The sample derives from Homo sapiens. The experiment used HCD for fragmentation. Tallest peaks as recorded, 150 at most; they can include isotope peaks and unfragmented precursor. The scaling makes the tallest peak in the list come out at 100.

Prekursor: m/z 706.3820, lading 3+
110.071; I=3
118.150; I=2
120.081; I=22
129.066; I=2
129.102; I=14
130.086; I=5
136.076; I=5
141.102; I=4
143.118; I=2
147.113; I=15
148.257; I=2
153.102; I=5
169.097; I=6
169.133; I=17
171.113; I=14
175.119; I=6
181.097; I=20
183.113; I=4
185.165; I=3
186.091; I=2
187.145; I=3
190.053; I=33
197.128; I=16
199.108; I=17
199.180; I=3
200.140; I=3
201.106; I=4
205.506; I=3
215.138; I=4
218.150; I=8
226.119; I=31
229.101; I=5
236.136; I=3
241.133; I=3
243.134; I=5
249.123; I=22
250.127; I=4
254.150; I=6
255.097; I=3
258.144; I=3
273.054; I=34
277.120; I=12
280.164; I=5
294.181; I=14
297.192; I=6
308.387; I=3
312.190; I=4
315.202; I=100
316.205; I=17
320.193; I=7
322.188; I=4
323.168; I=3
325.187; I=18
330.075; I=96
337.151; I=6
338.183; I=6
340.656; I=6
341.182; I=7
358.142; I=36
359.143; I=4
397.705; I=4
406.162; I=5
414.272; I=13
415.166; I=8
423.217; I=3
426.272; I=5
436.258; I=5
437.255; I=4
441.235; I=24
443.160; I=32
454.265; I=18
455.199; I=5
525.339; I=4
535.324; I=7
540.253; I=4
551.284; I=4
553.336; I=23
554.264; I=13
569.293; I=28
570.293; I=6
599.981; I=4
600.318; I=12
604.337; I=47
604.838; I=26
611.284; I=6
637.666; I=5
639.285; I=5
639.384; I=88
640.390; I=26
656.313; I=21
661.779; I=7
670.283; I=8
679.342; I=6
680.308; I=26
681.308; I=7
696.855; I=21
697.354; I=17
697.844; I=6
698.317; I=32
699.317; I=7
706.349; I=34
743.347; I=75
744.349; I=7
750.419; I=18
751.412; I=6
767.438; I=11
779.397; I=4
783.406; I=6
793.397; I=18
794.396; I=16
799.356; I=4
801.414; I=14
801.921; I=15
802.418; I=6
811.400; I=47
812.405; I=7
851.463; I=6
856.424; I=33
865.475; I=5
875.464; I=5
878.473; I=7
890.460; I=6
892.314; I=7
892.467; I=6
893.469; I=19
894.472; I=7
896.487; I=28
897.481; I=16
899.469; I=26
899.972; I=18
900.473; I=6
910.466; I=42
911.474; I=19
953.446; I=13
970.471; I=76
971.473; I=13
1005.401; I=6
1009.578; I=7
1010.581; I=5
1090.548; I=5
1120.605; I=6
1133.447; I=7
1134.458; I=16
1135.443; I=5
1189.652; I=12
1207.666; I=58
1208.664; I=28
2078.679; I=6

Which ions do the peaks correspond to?
147.113,y1 +K
218.150,y2 +A
315.202,y3 +P
414.272,y4 +V
639.384,y6 +PQ
320.193,y6++
767.438,y7 +Q
896.487,y8 +E
1009.578,y9 +L
1207.666,y11 +PT
604.337,y11++
229.101,b2 +PM
358.142,b3 +E
455.199,b4 +P
554.264,b5 +V
611.284,b6 +G
698.317,b7 +S
811.400,b8 +L
910.466,b9 +V
129.102,y1-H2O
130.086,y1-NH3
200.140,y2-H2O
297.192,y3-H2O
750.419,y7-NH3
878.473,y8-H2O
1189.652,y11-H2O
680.308,b7-H2O
793.397,b8-H2O
892.467,b9-H2O
1090.548,b11-H2O
201.106,a2
783.406,a8
254.150,int PVG
258.144,int GSL
294.181,int PTL-H2O
312.190,int PTL
325.187,int PQV
341.182,int PVGS
441.235,int PTLE
454.265,int PVGSL
553.336,int PVGSLV
569.293,int PTLEQ
316.205,y3 13C
359.143,b3 13C
570.293,int PTLEQ 13C
604.838,y11++ 13C
640.390,y6 13C
681.308,b7-H2O 13C
699.317,b7 13C
794.396,b8-H2O 13C
812.405,b8 13C
911.474,b9 13C
1010.581,y9 13C
1208.664,y11 13C

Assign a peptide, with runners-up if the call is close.
  PMEPVGSLVPTLEQPQVPAK (99%)

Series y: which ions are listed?
y1, y2, y3, y4, y6, y7, y8, y9 and y11.

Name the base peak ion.
You are looking at y3 at m/z 315.202, which corresponds to the last 3 residues (PAK), charge 1+.

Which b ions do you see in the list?
b2, b3, b4, b5, b6, b7, b8 and b9.

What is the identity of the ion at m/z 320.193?
At m/z 320.193: y6++, corresponding to the last 6 residues (PQVPAK), charge 2+.